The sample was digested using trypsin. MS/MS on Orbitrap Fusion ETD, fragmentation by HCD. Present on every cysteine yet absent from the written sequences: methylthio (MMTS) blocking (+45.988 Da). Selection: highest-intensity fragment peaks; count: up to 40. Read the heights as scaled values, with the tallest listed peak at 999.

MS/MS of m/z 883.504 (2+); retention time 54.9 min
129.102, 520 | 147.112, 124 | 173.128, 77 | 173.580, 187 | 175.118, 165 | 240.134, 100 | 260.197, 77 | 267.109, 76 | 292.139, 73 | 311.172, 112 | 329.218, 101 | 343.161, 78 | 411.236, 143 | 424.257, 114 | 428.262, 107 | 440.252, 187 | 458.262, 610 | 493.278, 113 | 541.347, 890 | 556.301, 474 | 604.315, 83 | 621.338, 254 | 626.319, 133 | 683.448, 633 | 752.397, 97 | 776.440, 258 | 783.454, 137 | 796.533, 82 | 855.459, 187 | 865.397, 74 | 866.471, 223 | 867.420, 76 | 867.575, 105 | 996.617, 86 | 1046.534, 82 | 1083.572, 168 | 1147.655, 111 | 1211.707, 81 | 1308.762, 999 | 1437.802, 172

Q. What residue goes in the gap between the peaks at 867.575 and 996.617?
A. Subtraction gives 129.042, which matches the residue mass of glutamate (E) (129.043).

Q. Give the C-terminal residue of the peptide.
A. K, that is, lysine.

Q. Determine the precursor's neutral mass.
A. Computed: 1764.993 Da. Method: (m/z − 1.00728) × 2.

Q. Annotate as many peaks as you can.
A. 129.102 y(1)-H2O, 147.112 y(1), 173.128 a(2), 260.197 y(2), 311.172 internal PVN, 329.218 b(3), 424.257 internal LPVN, 440.252 b(4)-H2O, 458.262 b(4), 626.319 internal PSQEAL, 683.448 y(6), 752.397 b(7)-H2O, 783.454 y(14) 2+, 796.533 y(7), 867.575 y(8), 996.617 y(9), 1083.572 b(10), 1211.707 y(11), 1308.762 y(12), 1437.802 y(13)

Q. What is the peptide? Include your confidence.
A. SLKEPSQEALPVNLLK
Reliability: very strong

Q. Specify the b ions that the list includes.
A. b3, b4 and b10.

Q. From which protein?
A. Potassium channel tetramerisation domain containing 14 (Kctd14, A0A0U1RNG7), residues 41 to 56.